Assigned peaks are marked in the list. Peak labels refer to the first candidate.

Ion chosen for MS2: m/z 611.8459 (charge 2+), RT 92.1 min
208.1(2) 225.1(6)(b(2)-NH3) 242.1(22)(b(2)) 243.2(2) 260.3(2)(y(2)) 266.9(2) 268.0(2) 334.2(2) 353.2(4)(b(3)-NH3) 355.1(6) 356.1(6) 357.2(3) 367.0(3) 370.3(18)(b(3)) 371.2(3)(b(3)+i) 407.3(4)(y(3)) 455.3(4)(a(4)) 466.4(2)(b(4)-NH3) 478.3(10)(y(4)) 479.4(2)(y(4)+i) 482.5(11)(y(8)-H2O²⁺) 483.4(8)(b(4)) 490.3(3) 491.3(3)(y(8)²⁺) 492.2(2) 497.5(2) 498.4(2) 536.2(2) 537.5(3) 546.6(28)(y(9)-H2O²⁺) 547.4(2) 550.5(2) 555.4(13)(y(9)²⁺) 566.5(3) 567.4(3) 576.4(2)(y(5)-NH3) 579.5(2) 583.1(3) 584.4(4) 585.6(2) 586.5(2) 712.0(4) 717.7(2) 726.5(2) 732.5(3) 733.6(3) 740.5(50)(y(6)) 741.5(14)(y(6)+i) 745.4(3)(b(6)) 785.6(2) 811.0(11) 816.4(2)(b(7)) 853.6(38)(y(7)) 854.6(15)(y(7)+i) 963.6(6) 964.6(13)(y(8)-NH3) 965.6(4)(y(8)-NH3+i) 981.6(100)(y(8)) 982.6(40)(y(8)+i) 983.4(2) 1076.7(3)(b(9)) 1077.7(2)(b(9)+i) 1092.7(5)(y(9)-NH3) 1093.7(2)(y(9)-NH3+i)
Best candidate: IQQIFDAFLK (confidence 99%)
Modified residues: none | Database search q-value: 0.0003 | Protein's organism: Mesomycoplasma hyopneumoniae | Observed mass: 1221.677 Da | Order not fixed by the main ion series: F5-D6

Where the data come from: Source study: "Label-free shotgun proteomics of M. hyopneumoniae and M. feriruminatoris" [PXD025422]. The study covers Mesomycoplasma hyopneumoniae 232 and Mycoplasma feriruminatoris. Experimental condition: strain: 232; material: cells; medium: Hayflick medium without glucose with 0.5% sodium pyruvate; time: 48 h growth. Protein digestion was performed with trypsin. Mass spectrometer: LTQ Orbitrap Velos. Fragmentation method: CID. Fragment masses are of low resolution, good to about 0.5 m/z.